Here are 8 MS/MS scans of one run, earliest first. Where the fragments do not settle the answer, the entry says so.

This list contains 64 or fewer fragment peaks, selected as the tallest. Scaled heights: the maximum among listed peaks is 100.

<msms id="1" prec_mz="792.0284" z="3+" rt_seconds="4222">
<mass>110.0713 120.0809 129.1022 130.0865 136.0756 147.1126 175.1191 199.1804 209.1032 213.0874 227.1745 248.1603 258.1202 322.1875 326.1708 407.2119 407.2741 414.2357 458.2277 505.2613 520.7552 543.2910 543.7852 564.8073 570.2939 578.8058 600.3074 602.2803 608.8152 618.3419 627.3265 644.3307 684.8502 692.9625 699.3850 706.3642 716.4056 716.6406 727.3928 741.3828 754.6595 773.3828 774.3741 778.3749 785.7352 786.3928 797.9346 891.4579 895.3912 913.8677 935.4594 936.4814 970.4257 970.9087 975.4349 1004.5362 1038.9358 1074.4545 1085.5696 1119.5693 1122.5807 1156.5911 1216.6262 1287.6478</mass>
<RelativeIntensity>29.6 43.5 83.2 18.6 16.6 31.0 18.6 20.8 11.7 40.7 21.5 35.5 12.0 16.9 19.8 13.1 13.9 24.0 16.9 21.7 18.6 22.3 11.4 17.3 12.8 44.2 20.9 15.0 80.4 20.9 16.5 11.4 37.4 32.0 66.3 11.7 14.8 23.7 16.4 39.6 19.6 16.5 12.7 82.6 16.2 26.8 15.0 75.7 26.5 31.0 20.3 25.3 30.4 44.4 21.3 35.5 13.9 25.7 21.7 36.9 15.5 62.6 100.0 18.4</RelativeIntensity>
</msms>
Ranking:
1. ILAHLTGTEFMQDPDEEFMK plus a sodium ion in place of a proton (+21.982 Da), site not determined (toss-up, 40%)
2. another sequence or form (toss-up, 60%)
Peak labels: imm H 110.0713, imm F 120.0809, y1-H2O 129.1022, y1-NH3 130.0865, y1 147.1126, a2 199.1804, b2 227.1745, y3-H2O 407.2119, y17+++ 692.9625, y18+++ 716.6406, y7 895.3912, y15++ 913.8677, b17++ 975.4349, y17++ 1038.9358, y18++ 1074.4545

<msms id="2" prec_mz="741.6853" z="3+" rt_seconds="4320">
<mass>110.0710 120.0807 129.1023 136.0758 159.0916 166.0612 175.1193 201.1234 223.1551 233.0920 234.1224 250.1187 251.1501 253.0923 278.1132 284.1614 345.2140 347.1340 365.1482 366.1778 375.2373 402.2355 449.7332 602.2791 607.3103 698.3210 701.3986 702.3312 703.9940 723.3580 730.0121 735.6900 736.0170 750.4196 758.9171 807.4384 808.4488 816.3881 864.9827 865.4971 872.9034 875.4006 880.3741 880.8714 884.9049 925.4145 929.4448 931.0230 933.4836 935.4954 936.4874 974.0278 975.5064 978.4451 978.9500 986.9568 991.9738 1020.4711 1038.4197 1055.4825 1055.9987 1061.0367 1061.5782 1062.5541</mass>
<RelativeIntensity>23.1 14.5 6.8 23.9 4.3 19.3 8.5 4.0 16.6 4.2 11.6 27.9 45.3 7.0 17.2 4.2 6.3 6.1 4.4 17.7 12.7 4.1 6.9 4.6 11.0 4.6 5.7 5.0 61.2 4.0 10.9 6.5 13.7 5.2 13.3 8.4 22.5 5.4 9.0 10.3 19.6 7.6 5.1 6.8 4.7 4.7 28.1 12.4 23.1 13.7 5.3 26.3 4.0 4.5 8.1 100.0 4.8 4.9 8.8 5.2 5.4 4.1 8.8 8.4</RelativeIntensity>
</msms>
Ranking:
1. LHDINAQMVEDQGFLDSLR and a sodium ion in place of a proton (+21.982 Da), position not fixed by the fragments (very likely, 90%)
Peak labels: imm H 110.0710, imm F 120.0807, y1 175.1193, int. SL 201.1234, a2 223.1551, b2 251.1501, int. HD 253.0923, b3 366.1778, y3 375.2373, y18+++ 703.9940, prec-H2O+++ 735.6900, prec-NH3+++ 736.0170, y6 750.4196, y7 807.4384, y15++ 872.9034, y16++ 929.4448, y8 935.4954, y17-NH3++ 978.4451, y17-NH3++ 13C 978.9500, y17++ 986.9568, y18++ 1055.4825

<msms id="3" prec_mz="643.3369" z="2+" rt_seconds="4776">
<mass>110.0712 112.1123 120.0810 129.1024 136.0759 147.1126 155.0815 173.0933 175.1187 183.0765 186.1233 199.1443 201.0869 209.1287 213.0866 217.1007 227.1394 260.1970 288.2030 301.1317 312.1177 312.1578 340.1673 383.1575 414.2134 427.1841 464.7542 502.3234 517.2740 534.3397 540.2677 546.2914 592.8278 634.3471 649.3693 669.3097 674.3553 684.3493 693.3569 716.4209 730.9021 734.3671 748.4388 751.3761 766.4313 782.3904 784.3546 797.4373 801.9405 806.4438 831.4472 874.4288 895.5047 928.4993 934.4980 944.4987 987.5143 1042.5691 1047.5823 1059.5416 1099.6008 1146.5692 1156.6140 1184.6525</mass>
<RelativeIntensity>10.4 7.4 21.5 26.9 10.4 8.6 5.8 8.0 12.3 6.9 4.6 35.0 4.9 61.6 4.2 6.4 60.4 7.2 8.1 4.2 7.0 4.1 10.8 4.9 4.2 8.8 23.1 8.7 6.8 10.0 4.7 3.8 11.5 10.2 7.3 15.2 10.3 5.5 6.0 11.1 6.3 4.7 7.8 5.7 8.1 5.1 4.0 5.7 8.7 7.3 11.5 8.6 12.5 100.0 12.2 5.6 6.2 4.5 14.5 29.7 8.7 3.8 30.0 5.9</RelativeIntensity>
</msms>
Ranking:
1. (+26.02)-ISMPDVDLELK (likely, 80%)
2. another sequence or form (long shot, 20%)
Peak labels: a1 112.1123, y1-H2O 129.1024, y1 147.1126, a2 199.1443, b2-H2O 209.1287, int. PD 213.0866, b2 227.1394, y2 260.1970, int. PDV 312.1578, b3-H2O 340.1673, int. PDVD 427.1841, y8++ 464.7542, y4 502.3234, int. PDVDL 540.2677, int. PDVDLE 669.3097, y6 716.4209, b7 784.3546, y7 831.4472, y8 928.4993, y9 1059.5416, y10 1146.5692

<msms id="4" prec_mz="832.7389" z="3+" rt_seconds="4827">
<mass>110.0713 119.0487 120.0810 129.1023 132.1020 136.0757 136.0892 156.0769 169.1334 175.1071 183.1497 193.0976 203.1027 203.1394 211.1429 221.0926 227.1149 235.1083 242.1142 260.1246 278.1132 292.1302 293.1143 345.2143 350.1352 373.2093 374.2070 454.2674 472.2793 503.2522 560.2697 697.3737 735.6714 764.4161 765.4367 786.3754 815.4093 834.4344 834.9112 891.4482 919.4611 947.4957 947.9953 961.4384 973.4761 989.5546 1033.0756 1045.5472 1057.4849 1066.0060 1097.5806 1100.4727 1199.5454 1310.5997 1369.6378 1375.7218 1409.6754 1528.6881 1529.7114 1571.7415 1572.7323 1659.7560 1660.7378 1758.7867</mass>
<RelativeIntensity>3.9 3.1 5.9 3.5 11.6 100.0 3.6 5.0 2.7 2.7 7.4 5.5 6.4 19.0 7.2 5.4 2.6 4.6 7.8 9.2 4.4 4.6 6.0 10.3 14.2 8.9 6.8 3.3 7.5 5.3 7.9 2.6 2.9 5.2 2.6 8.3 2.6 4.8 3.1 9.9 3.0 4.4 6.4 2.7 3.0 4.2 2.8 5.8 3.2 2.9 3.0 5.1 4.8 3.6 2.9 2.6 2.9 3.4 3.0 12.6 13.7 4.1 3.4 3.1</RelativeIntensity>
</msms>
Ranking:
1. TTGIVMDSGDGVTHTVPIYEGYAL (very likely, 90%)
Explained intensity: 70%; Residues the ladder does not order: M6-V16, P17-I18, Y19-G21
Peak labels: imm H 110.0713, y1 132.1020, imm Y 136.0757, a2 175.1071, int. PI-CO 183.1497, int. GY-CO 193.0976, b2 203.1027, y2 203.1394, int. PI 211.1429, int. GY 221.0926, int. YA 235.1083, b3-H2O 242.1142, b3 260.1246, int. GYA 292.1302, int. YE 293.1143, a4 345.2143, int. YEG 350.1352, b4 373.2093, int. PIY 374.2070, b5-H2O 454.2674, b5 472.2793, int. PIYE 503.2522, int. PIYEG 560.2697, b16++ 786.3754, b18++ 891.4482, b21++ 1066.0060, b16 1571.7415, b16 13C 1572.7323

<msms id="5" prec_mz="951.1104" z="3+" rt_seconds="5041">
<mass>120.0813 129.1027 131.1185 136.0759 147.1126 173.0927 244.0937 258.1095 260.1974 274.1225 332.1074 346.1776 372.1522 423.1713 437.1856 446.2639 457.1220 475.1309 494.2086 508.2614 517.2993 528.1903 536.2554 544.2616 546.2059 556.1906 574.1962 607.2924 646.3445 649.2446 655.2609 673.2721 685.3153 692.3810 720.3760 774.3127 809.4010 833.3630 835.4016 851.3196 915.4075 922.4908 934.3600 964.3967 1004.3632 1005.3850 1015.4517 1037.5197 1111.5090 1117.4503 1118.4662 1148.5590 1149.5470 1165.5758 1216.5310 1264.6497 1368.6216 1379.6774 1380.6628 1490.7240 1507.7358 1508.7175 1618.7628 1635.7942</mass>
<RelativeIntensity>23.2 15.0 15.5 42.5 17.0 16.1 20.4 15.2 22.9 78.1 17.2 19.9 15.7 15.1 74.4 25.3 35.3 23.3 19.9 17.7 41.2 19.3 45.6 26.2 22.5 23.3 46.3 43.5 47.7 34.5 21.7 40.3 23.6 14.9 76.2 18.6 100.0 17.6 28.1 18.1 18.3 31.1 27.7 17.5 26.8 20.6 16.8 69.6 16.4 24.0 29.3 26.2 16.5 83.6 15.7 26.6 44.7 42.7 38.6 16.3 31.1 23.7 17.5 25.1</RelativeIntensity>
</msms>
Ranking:
1. EN(+0.98)DDVVSEDLVQQDVQDLYEAGELK (likely, 80%)
2. another sequence or form (long shot, 20%)
Peak labels: y1-H2O 129.1027, imm Y 136.0759, y1 147.1126, int. QD 244.0937, int. EAG 258.1095, y2 260.1974, a3 332.1074, int. QQD 372.1522, y4 446.2639, b4-H2O 457.1220, b4 475.1309, y5 517.2993, a5 546.2059, b5-H2O 556.1906, b5 574.1962, y6 646.3445, b6-H2O 655.2609, b6 673.2721, y7 809.4010, y8 922.4908, b9 1004.3632, y9 1037.5197, b10 1117.4503, y10-NH3 1148.5590, y10 1165.5758, b11 1216.5310, y11 1264.6497, y12 1379.6774, y13-NH3 1490.7240, y13 1507.7358, y14-NH3 1618.7628, y14 1635.7942

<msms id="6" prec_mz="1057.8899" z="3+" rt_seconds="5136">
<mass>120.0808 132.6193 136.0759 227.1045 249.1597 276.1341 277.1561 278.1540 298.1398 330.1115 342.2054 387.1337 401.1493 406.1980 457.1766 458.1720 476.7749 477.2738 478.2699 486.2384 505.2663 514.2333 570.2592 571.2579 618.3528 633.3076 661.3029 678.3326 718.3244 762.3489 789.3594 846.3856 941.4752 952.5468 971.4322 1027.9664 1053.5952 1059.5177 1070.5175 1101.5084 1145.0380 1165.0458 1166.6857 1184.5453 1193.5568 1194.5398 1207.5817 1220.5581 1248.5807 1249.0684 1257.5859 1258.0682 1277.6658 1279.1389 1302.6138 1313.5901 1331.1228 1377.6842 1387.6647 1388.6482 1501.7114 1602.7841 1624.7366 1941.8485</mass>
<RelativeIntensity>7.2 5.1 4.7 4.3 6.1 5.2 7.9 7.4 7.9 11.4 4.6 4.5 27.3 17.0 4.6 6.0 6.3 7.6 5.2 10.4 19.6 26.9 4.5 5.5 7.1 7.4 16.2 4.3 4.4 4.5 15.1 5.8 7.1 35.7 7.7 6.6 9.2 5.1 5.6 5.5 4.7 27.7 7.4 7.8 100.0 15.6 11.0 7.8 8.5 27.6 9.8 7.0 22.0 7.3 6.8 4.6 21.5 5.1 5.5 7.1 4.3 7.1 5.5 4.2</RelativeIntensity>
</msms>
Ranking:
1. YLEVIPFSDIKDEAGNN(+0.98)VLTPPEAIQLGK (toss-up, 40%)
2. YLEVIPFSDIKDEAGN(+0.98)NVLTPPEAIQLGK (toss-up, 40%)
3. another sequence or form (long shot, 20%)
Peak labels, assuming the first: imm F 120.0808, imm Y 136.0759, a2 249.1597, b2 277.1561, int. PEA 298.1398, int. LEV 342.2054, b3 406.1980, y9++ 476.7749, a4 477.2738, b4 505.2663, b5 618.3528, y9 952.5468, y10 1053.5952, y11 1166.6857, y24++ 1277.6658, b14-H2O 1602.7841

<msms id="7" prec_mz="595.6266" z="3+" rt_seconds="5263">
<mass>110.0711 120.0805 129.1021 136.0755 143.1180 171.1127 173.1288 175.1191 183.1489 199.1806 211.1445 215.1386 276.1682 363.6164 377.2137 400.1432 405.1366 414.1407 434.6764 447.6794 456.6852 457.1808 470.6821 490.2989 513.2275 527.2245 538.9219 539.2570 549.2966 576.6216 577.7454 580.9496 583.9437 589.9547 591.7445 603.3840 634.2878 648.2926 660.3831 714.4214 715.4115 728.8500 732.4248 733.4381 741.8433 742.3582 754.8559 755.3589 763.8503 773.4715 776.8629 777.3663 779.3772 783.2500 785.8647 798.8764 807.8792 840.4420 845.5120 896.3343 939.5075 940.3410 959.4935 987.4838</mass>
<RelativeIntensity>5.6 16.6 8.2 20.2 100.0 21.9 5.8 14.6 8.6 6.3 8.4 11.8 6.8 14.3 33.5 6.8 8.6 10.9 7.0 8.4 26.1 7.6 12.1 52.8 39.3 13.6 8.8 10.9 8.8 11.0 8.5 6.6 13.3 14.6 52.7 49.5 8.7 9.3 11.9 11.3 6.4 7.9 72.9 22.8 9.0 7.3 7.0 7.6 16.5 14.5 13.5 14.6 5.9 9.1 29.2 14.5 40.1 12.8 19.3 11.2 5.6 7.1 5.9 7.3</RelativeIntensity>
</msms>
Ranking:
1. GLGTDEDTLIEILTTR + a calcium ion in place of two protons (+37.947 Da) (site open) (very likely, 90%)
Peak labels: a2 143.1180, b2 171.1127, y1 175.1191, int. TL 215.1386, y2 276.1682, y3 377.2137, y4 490.2989, y14+++ 538.9219, y14+++ 13C 539.2570, y15+++ 576.6216, prec-NH3+++ 589.9547, y5 603.3840, y6-H2O 714.4214, y12++ 728.8500, y6 732.4248, y13++ 779.3772, y14-H2O++ 798.8764, y14++ 807.8792, y7 845.5120

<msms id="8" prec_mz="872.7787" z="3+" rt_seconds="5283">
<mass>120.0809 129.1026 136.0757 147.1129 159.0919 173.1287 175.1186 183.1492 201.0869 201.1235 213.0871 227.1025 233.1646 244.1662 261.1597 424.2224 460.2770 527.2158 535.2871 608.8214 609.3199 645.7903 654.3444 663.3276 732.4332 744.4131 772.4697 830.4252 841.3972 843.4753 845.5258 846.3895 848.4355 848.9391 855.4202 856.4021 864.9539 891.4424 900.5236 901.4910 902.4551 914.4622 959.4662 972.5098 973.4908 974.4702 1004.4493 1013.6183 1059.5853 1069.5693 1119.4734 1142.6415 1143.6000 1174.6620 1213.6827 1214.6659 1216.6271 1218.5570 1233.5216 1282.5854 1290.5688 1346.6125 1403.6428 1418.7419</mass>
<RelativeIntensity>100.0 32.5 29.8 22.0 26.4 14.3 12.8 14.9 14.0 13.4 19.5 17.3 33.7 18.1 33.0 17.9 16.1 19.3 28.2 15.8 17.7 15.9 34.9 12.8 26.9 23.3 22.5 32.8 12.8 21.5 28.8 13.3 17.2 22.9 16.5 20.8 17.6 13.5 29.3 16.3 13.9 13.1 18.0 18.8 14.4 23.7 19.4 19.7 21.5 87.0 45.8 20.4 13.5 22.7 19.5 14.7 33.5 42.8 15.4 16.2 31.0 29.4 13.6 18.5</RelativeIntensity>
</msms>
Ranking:
1. KLEGDSTDLSDQ(+0.98)IAELQAQIAELK (very likely, 85%)
2. another sequence or form (long shot, 15%)
Explained intensity: 18%; Residues the ladder does not order: K1-D8, S10-Q12, A18-I20, A21-L23
Peak labels: y1-H2O 129.1026, y1 147.1129, y4 460.2770, b12++ 645.7903, y7 772.4697, b8 846.3895, y8 900.5236, b9 959.4662, y9 1013.6183, y10 1142.6415, y11 1213.6827, b12 1290.5688, b13 1403.6428

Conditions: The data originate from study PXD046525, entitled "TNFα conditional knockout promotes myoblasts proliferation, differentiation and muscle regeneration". The biological material was derived from Mus musculus. Proteolysis: trypsin. Spectra were recorded on Orbitrap Exploris 480 using HCD fragmentation.